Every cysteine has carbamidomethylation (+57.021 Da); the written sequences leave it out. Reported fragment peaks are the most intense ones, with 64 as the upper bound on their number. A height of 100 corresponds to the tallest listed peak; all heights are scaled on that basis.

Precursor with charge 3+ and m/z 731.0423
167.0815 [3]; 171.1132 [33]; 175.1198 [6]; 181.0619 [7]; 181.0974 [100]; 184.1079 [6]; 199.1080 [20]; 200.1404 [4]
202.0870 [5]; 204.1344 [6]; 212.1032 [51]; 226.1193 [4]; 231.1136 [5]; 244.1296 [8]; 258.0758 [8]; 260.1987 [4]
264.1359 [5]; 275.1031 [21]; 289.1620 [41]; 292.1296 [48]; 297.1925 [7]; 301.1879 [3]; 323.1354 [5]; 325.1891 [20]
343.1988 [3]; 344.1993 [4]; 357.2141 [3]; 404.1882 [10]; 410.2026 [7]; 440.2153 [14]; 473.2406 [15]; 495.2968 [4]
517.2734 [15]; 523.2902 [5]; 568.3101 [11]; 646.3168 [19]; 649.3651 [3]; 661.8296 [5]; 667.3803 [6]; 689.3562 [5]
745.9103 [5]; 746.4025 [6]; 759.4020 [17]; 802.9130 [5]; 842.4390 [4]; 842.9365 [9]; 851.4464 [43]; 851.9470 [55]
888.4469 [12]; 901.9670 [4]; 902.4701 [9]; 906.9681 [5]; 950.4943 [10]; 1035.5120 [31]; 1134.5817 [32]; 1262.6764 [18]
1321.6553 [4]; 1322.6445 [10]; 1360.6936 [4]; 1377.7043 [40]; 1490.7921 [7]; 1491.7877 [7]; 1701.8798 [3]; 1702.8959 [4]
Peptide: YQPTPNIDKVFEIEIDGGR
Assignment confidence: near certain, 99%
Mods: none; Molecular formula: C98H151N25O32; Calculated mass: 2190.0957 Da; Mass error: +4.3 ppm; Cleavages seen: 16 of 18; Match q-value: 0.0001; Order not shown by the fragments: Y1-Q2
Annotation: 171.1132 int(PT-CO), 175.1198 y1, 181.0974 int(PT-H2O), 184.1079 int(PN-CO), 199.1080 int(PT), 212.1032 int(PN), 226.1193 int(QP), 244.1296 int(DK), 264.1359 a2, 275.1031 b2-NH3, 289.1620 y3, 292.1296 b2, 325.1891 int(PNI), 343.1988 int(DKV), 357.2141 int(IDK), 404.1882 y4, 410.2026 int(PTPN), 440.2153 int(PNID), 517.2734 y5, 523.2902 int(PTPNI), 568.3101 int(PNIDK), 646.3168 y6, 667.3803 int(PNIDKV), 689.3562 y12^2, 759.4020 y7, 802.9130 y14^2, 842.4390 y15-H2O^2, 842.9365 y15-NH3^2, 851.4464 y15^2, 851.9470 y15^2 13C, 888.4469 y8, 901.9670 y16^2, 950.4943 y17^2, 1035.5120 y9, 1134.5817 y10, 1262.6764 y11, 1377.7043 y12, 1490.7921 y13, 1491.7877 y13 13C, 1701.8798 y15, 1702.8959 y15 13C

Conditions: The sample was sourced from Bombyx mori. Recorded for this sample: material: whole animal; time: egg, freshly laid (white); stage: egg. Peptides were generated by digestion with trypsin. Which instrument and fragmentation? Orbitrap Exploris 480 and HCD.